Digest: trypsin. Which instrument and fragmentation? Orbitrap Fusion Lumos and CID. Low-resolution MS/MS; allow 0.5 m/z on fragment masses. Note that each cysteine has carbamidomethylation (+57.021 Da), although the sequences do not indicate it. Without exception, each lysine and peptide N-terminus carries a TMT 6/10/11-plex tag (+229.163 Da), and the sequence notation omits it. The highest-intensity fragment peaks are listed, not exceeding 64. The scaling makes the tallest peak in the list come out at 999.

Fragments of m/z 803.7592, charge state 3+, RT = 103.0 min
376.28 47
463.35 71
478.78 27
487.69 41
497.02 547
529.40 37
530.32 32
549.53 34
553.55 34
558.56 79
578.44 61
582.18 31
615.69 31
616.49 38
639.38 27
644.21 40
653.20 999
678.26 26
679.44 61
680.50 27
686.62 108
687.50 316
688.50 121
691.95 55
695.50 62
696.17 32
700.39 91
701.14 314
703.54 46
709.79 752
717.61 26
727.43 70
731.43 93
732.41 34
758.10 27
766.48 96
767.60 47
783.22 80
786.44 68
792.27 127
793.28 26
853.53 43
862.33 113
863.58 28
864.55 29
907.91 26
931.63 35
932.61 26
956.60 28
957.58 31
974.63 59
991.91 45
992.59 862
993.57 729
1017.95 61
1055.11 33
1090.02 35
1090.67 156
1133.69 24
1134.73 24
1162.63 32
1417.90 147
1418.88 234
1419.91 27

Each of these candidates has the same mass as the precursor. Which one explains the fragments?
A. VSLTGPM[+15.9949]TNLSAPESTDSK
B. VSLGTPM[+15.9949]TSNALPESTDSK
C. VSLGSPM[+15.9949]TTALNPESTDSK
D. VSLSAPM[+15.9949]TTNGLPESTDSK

The peptide is VSLSAPM[+15.9949]TTNGLPESTDSK (D).

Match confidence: 99%
Assigned peaks: 376.28 -> y(1), 463.35 -> y(2), 497.02 -> y(7)++, 529.40 -> b(3), 578.44 -> y(3), 616.49 -> b(4), 653.20 -> b(11)++, 679.44 -> y(4), 687.50 -> b(5), 688.50 -> b(5) isotope, 700.39 -> b(12)-H2O++, 709.79 -> b(12)++, 758.10 -> b(13)++, 766.48 -> y(5), 767.60 -> y(5) isotope, 862.33 -> y(14)++, 931.63 -> b(7), 932.61 -> b(7) isotope, 992.59 -> y(7), 1133.69 -> b(9), 1162.63 -> y(9), 1417.90 -> b(12)